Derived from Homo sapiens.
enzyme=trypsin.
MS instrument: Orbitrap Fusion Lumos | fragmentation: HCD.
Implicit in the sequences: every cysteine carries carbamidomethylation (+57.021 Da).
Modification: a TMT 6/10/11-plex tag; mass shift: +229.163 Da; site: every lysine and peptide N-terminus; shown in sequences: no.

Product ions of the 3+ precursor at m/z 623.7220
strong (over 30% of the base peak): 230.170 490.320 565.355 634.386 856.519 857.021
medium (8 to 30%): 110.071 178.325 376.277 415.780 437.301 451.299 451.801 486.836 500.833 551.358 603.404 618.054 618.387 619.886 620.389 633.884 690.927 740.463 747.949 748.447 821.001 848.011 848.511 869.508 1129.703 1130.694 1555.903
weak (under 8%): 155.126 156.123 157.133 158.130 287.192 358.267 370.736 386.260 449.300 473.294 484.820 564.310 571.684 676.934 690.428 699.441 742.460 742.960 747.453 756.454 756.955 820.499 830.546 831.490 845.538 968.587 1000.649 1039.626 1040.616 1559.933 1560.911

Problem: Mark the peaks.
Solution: 376.277 = y1 +K, 490.320 = y2 +N, 603.404 = y3 +I, 740.463 = y4 +H, 370.736 = y4²⁺, 869.508 = y5 +E, 742.460 = y9²⁺, 287.192 = b1 +G, 386.260 = b2 +V, 473.294 = b3 +S, 830.546 = b4 +K, 415.780 = b4²⁺, 451.299 = b5²⁺ +A, 500.833 = b6²⁺ +V, 1129.703 = b7 +E, 565.355 = b7²⁺, 633.884 = b8²⁺ +H, 690.428 = b9²⁺ +I, 747.453 = b10²⁺ +N, 358.267 = a2, 618.054 = prec-NH3³⁺, 110.071 = H immonium, 230.170 = tag ion, 618.387 = prec-NH3³⁺ iso1, 634.386 = b8²⁺ iso1, 690.927 = b9²⁺ iso1, 742.960 = y9²⁺ iso1, 747.949 = b10²⁺ iso1, 748.447 = b10²⁺ iso2

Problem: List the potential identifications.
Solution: GVSKAVEHINK (99%)

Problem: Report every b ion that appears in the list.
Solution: b1, b2, b3, b4, b5, b6, b7, b8, b9 and b10.

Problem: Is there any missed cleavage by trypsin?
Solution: 1 skipped, after K4.

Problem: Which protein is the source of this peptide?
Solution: Alpha-enolase (ENO1, P06733), residues 61 to 71.

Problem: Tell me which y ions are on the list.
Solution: y1, y2, y3, y4, y5 and y9.